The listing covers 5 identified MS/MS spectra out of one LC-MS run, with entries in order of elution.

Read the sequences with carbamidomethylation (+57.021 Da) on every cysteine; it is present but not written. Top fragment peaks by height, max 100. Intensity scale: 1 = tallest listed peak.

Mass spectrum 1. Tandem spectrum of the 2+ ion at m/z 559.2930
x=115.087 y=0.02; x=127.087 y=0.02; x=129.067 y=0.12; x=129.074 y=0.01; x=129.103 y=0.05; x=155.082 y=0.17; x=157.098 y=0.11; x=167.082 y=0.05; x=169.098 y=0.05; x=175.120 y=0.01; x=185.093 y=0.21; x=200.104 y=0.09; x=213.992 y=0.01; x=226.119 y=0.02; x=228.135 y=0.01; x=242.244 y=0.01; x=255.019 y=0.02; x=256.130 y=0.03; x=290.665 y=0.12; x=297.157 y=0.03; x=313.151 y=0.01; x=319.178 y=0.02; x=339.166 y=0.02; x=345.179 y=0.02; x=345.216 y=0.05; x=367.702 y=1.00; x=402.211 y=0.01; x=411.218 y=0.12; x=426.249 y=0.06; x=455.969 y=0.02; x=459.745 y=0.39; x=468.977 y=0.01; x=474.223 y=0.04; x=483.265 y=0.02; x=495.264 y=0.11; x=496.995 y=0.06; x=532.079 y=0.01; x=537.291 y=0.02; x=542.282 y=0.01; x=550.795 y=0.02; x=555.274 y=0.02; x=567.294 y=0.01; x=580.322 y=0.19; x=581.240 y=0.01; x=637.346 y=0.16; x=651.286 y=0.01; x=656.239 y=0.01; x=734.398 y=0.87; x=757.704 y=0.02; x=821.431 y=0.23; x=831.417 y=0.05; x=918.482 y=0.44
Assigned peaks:
| m/z | ion |
|---|---|
| 127.087 | int. PG-CO |
| 129.067 | b2 |
| 155.082 | int. PG |
| 157.098 | int. PS-CO |
| 167.082 | int. PS-H2O |
| 169.098 | int. AP |
| 175.120 | y1 |
| 185.093 | int. PS |
| 200.104 | b3 |
| 256.130 | int. APS |
| 290.665 | y6++ |
| 297.157 | b4 |
| 319.178 | y7++ |
| 339.166 | int. PSPG |
| 367.702 | y8++ |
| 402.211 | y9-H2O++ |
| 411.218 | y9++ |
| 426.249 | y4 |
| 459.745 | y10++ |
| 483.265 | y5 |
| 495.264 | y11++ |
| 580.322 | y6 |
| 637.346 | y7 |
| 734.398 | y8 |
| 821.431 | y9 |
| 918.482 | y10 |
Possible identities:
  GAAPSPGPGPGPR - high
Formula: C48H76N16O15; Share of listed intensity explained: 89%; Source protein: PWWP domain-containing DNA repair factor 3A (PWWP3A, Q2TAK8); Protein's organism: Homo sapiens; Precursor neutral mass: 1116.571 Da

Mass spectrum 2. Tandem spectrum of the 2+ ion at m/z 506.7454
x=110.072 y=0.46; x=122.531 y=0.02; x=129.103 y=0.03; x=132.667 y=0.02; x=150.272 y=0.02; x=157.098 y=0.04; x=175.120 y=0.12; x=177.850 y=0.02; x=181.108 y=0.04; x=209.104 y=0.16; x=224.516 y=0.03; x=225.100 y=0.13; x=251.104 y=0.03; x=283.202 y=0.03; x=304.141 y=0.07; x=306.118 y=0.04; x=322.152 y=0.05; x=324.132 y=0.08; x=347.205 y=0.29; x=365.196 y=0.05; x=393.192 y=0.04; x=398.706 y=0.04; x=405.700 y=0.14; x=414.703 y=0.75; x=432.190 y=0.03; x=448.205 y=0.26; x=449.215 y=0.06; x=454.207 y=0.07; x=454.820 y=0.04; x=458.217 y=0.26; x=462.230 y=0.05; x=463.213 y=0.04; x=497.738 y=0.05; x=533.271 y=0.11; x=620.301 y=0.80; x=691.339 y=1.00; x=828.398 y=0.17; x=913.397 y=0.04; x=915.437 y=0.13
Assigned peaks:
| m/z | ion |
|---|---|
| 110.072 | imm(H) |
| 157.098 | a2 |
| 175.120 | y1 |
| 181.108 | int. HA-CO |
| 209.104 | int. HA |
| 225.100 | int. SH |
| 304.141 | b3-H2O |
| 322.152 | b3 |
| 347.205 | y3 |
| 365.196 | a4 |
| 393.192 | b4 |
| 405.700 | y8-H2O++ |
| 414.703 | y8++ |
| 449.215 | y9-H2O++ |
| 458.217 | y9++ |
| 462.230 | y4 |
| 497.738 | p-H2O++ |
| 533.271 | y5 |
| 620.301 | y6 |
| 691.339 | y7 |
| 828.398 | y8 |
| 915.437 | y9 |
Possible identities:
  PSHASADATR - high
Formula: C40H65N15O16; Share of listed intensity explained: 85%; Source protein: PWWP domain-containing DNA repair factor 3A (PWWP3A, Q2TAK8); Protein's organism: Homo sapiens; Precursor neutral mass: 1011.476 Da

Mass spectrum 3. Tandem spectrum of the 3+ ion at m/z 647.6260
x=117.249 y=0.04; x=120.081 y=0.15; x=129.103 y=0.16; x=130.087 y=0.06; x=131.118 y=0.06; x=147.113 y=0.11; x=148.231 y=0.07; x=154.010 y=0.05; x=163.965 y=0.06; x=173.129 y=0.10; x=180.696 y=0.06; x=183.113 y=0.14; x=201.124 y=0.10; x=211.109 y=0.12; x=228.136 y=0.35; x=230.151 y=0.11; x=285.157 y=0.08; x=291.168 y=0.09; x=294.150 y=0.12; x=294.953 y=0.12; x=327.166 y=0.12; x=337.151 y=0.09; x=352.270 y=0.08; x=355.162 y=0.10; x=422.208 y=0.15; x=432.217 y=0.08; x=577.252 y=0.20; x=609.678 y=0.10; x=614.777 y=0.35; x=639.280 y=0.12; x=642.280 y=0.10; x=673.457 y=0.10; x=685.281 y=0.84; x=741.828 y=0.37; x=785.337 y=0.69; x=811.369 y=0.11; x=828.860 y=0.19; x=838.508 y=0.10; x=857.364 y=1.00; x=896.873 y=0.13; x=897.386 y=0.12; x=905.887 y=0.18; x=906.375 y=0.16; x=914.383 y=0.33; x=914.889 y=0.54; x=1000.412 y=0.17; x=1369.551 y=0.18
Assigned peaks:
| m/z | ion |
|---|---|
| 129.103 | y1-H2O |
| 130.087 | y1-NH3 |
| 147.113 | y1 |
| 173.129 | int. SL-CO |
| 183.113 | int. SL-H2O |
| 201.124 | int. SL |
| 211.109 | b2-NH3 |
| 228.136 | b2 |
| 285.157 | b3 |
| 291.168 | y3 |
| 355.162 | b4-NH3 |
| 422.208 | y4 |
| 577.252 | y10++ |
| 685.281 | y12++ |
| 741.828 | y13++ |
| 785.337 | y14++ |
| 828.860 | y15++ |
| 857.364 | y16++ |
| 905.887 | y17-NH3++ |
| 914.383 | y17++ |
| 914.889 | y17++ iso1 |
| 1000.412 | b10-H2O |
| 1369.551 | y12 |
Possible identities:
  LNGSSLSEDDTERDMGSK - high
Formula: C75H125N23O35S; Share of listed intensity explained: 70%; Source protein: PWWP domain-containing DNA repair factor 3A (PWWP3A, Q2TAK8); Protein's organism: Homo sapiens; Precursor neutral mass: 1939.856 Da

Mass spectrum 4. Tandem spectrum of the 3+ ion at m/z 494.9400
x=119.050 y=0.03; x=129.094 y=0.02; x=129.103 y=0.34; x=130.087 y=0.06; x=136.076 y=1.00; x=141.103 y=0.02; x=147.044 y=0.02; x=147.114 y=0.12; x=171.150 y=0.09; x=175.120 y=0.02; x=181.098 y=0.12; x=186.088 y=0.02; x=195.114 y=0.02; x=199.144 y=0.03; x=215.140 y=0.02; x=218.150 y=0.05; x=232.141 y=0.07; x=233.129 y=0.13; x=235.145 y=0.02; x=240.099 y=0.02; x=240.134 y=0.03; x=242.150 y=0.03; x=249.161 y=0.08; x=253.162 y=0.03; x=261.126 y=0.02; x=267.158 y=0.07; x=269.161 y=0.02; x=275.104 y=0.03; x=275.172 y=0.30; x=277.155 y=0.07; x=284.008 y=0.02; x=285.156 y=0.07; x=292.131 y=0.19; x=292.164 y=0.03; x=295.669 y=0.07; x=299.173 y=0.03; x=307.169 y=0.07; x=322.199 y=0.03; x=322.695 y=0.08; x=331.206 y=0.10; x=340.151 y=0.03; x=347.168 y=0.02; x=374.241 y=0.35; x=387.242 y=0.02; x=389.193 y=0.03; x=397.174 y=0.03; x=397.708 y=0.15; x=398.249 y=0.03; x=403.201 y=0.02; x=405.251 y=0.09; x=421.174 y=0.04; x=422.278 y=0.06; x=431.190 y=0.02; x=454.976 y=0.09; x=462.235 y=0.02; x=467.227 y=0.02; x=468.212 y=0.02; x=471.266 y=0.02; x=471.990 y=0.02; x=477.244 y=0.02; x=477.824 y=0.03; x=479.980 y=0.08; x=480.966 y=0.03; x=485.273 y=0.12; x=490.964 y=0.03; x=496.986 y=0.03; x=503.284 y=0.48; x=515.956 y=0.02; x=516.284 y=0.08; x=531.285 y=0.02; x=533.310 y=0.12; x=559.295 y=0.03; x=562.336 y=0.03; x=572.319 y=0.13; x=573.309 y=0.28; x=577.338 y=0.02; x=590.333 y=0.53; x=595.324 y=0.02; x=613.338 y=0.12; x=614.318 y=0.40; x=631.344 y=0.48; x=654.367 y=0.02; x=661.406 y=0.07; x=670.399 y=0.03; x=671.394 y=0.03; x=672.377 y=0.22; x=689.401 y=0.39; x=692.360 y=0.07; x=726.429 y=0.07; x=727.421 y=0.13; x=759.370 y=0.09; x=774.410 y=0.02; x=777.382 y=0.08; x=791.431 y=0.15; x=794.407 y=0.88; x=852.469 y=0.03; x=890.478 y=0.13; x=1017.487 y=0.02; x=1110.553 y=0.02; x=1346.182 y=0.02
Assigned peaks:
| m/z | ion |
|---|---|
| 129.103 | y1-H2O |
| 130.087 | y1-NH3 |
| 136.076 | imm(Y) |
| 147.114 | y1 |
| 186.088 | int. QG |
| 218.150 | y2 |
| 242.150 | int. LQ |
| 249.161 | int. YL-CO |
| 267.158 | b4++ |
| 275.172 | y3 |
| 277.155 | int. YL |
| 285.156 | int. QGV |
| 292.131 | int. YQ |
| 292.164 | b2 |
| 295.669 | b5++ |
| 299.173 | int. LQG |
| 307.169 | y6-H2O++ |
| 374.241 | y4 |
| 387.242 | b3-H2O |
| 389.193 | y7-NH3++ |
| 397.708 | y7++ |
| 405.251 | b3 |
| 421.174 | int. YQE |
| 462.235 | int. YLQG |
| 485.273 | y5-H2O |
| 503.284 | y5 |
| 516.284 | b4-NH3 |
| 533.310 | b4 |
| 562.336 | a5 |
| 572.319 | b5-H2O |
| 573.309 | b5-NH3 |
| 590.333 | b5 |
| 613.338 | y6-H2O |
| 614.318 | y6-NH3 |
| 631.344 | y6 |
| 661.406 | a6 |
| 671.394 | b6-H2O |
| 672.377 | b6-NH3 |
| 689.401 | b6 |
| 777.382 | y7-NH3 |
| 794.407 | y7 |
| 852.469 | b7 |
Possible identities:
  KYLQGVYQEVGAK - high
Formula: C68H107N17O20; Share of listed intensity explained: 76%; Source protein: PWWP domain-containing DNA repair factor 3A (PWWP3A, Q2TAK8); Protein's organism: Homo sapiens; Precursor neutral mass: 1481.798 Da

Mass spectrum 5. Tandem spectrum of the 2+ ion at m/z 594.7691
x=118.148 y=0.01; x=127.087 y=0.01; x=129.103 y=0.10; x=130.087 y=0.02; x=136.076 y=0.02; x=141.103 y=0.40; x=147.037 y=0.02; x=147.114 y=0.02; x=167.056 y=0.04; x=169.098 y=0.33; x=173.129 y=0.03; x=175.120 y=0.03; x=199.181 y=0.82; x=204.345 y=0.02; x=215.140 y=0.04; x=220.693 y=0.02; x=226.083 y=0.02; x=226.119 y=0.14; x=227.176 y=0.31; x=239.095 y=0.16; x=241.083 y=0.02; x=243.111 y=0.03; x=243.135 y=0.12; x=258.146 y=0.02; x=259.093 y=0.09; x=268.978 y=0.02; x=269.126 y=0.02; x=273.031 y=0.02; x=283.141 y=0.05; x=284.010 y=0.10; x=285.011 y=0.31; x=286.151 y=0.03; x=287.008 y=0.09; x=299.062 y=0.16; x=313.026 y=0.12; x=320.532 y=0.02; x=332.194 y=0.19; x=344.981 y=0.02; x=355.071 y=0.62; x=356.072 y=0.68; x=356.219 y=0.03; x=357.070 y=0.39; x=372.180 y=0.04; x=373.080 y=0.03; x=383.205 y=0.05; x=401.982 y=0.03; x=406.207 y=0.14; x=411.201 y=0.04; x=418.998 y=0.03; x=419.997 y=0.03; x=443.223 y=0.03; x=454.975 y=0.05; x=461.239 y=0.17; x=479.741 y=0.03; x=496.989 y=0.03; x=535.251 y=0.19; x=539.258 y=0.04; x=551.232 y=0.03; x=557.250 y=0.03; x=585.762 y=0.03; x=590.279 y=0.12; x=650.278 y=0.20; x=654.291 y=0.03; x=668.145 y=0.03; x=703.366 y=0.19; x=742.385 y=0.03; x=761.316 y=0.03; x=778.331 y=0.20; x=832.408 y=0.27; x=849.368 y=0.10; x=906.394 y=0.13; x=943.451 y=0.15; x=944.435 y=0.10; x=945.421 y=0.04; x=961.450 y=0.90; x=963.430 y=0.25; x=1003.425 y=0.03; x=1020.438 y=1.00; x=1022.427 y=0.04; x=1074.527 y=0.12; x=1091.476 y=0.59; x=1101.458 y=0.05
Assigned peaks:
| m/z | ion |
|---|---|
| 141.103 | a2 |
| 169.098 | b2 |
| 175.120 | y1 |
| 226.119 | b3 |
| 243.111 | int. AGGG |
| 283.141 | b4 |
| 383.205 | a6 |
| 406.207 | y4 |
| 411.201 | b6 |
| 535.251 | y5 |
| 539.258 | b7 |
| 585.762 | p-H2O++ |
| 650.278 | y6 |
| 654.291 | b8 |
| 761.316 | y7-NH3 |
| 778.331 | y7 |
| 849.368 | y8 |
| 906.394 | y9 |
| 1020.438 | y11 |
| 1091.476 | y12 |
Possible identities:
  PAGGGAQDESGSR - high
Formula: C45H73N17O21; Share of listed intensity explained: 33%; Source protein: PWWP domain-containing DNA repair factor 3A (PWWP3A, Q2TAK8); Protein's organism: Homo sapiens; Precursor neutral mass: 1187.524 Da

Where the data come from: This sample is of Homo sapiens origin. Precursors were fragmented using HCD.